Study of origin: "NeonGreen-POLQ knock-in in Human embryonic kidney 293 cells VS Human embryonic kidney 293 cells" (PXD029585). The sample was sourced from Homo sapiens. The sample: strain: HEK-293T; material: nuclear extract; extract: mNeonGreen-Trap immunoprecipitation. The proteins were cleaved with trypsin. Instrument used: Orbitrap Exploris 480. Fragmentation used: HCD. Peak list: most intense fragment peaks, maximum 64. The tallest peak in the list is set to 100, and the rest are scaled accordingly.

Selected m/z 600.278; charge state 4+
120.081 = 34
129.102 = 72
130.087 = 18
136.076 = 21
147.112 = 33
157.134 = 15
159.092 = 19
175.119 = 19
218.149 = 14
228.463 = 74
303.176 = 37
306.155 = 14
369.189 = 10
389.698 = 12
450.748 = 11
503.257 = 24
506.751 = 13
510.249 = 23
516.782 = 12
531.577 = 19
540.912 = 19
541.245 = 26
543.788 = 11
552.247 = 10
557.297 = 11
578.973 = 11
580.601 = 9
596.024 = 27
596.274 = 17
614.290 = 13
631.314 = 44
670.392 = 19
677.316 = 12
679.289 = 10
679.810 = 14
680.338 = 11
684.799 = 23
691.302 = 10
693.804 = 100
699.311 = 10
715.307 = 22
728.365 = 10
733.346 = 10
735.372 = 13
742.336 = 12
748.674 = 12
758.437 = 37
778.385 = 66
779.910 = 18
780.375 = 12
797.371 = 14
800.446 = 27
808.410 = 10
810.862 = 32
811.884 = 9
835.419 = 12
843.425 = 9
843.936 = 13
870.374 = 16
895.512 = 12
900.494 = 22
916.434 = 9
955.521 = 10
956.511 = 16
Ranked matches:
  RPDEGWEARDSSPHFQAEQR: 0.90
Modifications: none; Cleavages seen: 9 of 19; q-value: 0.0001; Source protein: SUN domain-containing protein 2 (SUN2, Q9UH99); Species: Homo sapiens
Fragment annotation: 120.081 [F immonium]; 159.092 [W immonium]; 175.119 [y1]; 303.176 [y2]; 369.189 [b3]; 389.698 [y6++]; 503.257 [y4]; 506.751 [y8++]; 510.249 [y13+++]; 540.912 [b14+++]; 541.245 [b14+++ isotope]; 596.024 [prec-NH3++++]; 596.274 [prec-NH3++++ isotope]; 614.290 [y5-NH3]; 631.314 [y5]; 677.316 [y17+++]; 684.799 [b12-H2O++]; 693.804 [b12++]; 699.311 [b18+++]; 742.336 [b13++]; 778.385 [y6]; 810.862 [b14++]; 870.374 [b7]